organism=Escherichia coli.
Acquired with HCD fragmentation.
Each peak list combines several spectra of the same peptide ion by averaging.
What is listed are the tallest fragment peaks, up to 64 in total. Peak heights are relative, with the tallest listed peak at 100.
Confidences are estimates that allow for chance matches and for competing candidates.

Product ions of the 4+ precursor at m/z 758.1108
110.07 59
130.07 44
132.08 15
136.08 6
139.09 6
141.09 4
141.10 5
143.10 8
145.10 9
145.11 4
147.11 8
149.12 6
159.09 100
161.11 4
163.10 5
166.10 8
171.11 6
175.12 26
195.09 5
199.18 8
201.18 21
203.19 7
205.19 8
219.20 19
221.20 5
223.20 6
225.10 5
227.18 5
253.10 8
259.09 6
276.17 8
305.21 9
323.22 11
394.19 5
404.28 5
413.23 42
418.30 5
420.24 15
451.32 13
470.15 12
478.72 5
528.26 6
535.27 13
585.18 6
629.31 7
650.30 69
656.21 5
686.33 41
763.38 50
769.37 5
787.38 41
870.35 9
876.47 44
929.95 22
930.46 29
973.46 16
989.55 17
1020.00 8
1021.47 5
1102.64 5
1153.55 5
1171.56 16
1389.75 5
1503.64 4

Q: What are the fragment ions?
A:
175.12  y1
276.17  y2
413.23  y3
528.26  y4
629.31  y5
686.33  y6
787.38  y7
394.19  y7^2
973.46  y8
1171.56  y10
1503.64  y13
420.24  b1
535.27  b2
650.30  b3
763.38  b4
876.47  b5
989.55  b6
1102.64  b7
1389.75  b10
929.95  b14^2
769.37  y7-H2O
478.72  y8-NH3^2
1153.55  y10-H2O
1020.00  b16-H2O^2
195.09  HG internal
199.18  IL-CO internal
225.10  DH-CO internal
227.18  IL internal
253.10  DH internal
470.15  DHGC(cam) internal
110.07  immonium H
159.09  immonium W
305.21  whole tag
930.46  b14^2 M+1

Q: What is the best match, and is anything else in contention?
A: (itraq8)-DDDILILTADHGC(cam)DPTWTGTDHTR (99%)

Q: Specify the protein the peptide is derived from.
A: Phosphopentomutase (deoB, P0A6K6), residues 338 to 361.

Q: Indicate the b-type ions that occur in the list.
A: b1, b2, b3, b4, b5, b6, b7, b10 and b14.

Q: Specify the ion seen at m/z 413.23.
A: m/z 413.23 is labelled y3, which refers to the last 3 residues (HTR), charge 1+.

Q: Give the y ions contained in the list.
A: y1, y2, y3, y4, y5, y6, y7, y8, y10 and y13.